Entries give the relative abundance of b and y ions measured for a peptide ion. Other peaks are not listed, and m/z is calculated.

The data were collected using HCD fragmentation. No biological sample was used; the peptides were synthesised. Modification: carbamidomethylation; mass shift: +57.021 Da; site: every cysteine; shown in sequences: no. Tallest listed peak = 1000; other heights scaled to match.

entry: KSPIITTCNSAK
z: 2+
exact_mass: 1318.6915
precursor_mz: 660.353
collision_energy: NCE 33
mass_to_charge: [147.11, 216.13, 218.15, 305.18, 419.22, 426.27, 447.72, 504.26, 539.36, 551.78, 552.79, 579.26, 587.30, 596.31, 640.40, 680.30, 781.35, 894.43, 1007.52, 1015.52, 1102.56, 1104.57, 1173.59, 1191.60]
height: [100, 230, 60, 40, 50, 40, 10, 10, 70, 10, 700, 100, 20, 90, 20, 240, 790, 1000, 200, 10, 20, 690, 80, 300]
label: ["y1", "b2", "y2", "y3", "y4", "b4", "y8^2", "y9^2", "b5", "b10^2", "y10^2", "y5", "b11^2", "y11^2", "b6", "y6", "y7", "y8", "y9", "b9", "b10", "y10", "b11", "y11"]

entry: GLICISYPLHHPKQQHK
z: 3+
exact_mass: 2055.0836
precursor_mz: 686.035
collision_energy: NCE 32
mass_to_charge: [147.11, 171.11, 284.17, 284.20, 383.22, 412.23, 444.23, 451.75, 520.28, 540.29, 557.31, 625.35, 644.34, 668.38, 706.88, 750.40, 765.44, 806.94, 886.97, 902.50, 943.50, 1039.55, 1249.69]
height: [90, 210, 70, 220, 10, 20, 180, 40, 110, 70, 10, 690, 10, 70, 260, 1000, 460, 760, 1000, 210, 200, 80, 140]
label: ["y1", "b2", "y2", "b3", "y6^2", "y3", "b4", "y7^2", "y8^2", "y4", "b5", "y10^2", "b6", "y5", "y11^2", "y12^2", "y6", "y13^2", "b15^2", "y7", "y15^2", "y8", "y10"]

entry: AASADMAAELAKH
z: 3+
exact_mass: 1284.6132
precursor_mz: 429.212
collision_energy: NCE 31
mass_to_charge: [143.08, 156.08, 230.11, 234.65, 284.17, 299.17, 334.69, 355.21, 370.21, 416.18, 435.73, 468.29, 493.24, 528.76, 547.22, 572.28, 597.34, 607.80, 618.26, 668.37, 739.41, 870.45, 985.48, 1056.51]
height: [710, 1000, 90, 50, 280, 30, 80, 310, 130, 60, 240, 310, 390, 240, 70, 430, 340, 90, 20, 690, 590, 160, 220, 30]
label: ["b2", "y1", "b3", "y4^2", "y2", "y5^2", "y6^2", "y3", "y7^2", "b5", "y8^2", "y4", "y9^2", "y10^2", "b6", "y11^2", "y5", "y12^2", "b7", "y6", "y7", "y8", "y9", "y10"]

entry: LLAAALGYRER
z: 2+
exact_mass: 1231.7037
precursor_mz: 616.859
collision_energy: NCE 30
mass_to_charge: [175.12, 227.18, 298.21, 304.16, 340.68, 369.25, 397.22, 432.74, 440.29, 468.26, 503.78, 553.37, 560.32, 623.33, 680.35, 793.43, 864.47, 929.56, 935.51, 1006.54, 1058.60]
height: [1000, 760, 580, 160, 40, 300, 70, 80, 330, 280, 760, 60, 530, 50, 400, 310, 310, 70, 200, 420, 570]
label: ["y1", "b2", "b3", "y2", "y5^2", "b4", "y6^2", "y7^2", "b5", "y8^2", "y9^2", "b6", "y10^2", "y4", "y5", "y6", "y7", "b9", "y8", "y9", "b10"]

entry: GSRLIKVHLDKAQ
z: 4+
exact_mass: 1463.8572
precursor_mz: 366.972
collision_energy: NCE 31
mass_to_charge: [145.06, 147.08, 151.08, 218.11, 287.66, 297.86, 301.16, 346.21, 351.21, 356.19, 373.89, 377.75, 405.73, 414.25, 416.59, 440.27, 440.94, 446.28, 461.24, 469.77, 469.95, 502.82, 526.32, 527.33, 560.34, 574.32, 624.38, 655.42, 711.38, 754.49, 810.45]
height: [30, 330, 30, 140, 50, 50, 650, 140, 90, 440, 120, 40, 120, 500, 50, 70, 100, 1000, 510, 290, 220, 70, 40, 210, 220, 220, 40, 120, 180, 60, 40]
label: ["b2", "y1", "b3^2", "y2", "y5^2", "b8^3", "b3", "y3", "y9^3", "y6^2", "b10^3", "b7^2", "y7^2", "b4", "b11^3", "b12^3", "y11^3", "b8^2", "y4", "y8^2", "y12^3", "b9^2", "y9^2", "b5", "b10^2", "y5", "b11^2", "b6", "y6", "b7", "y7"]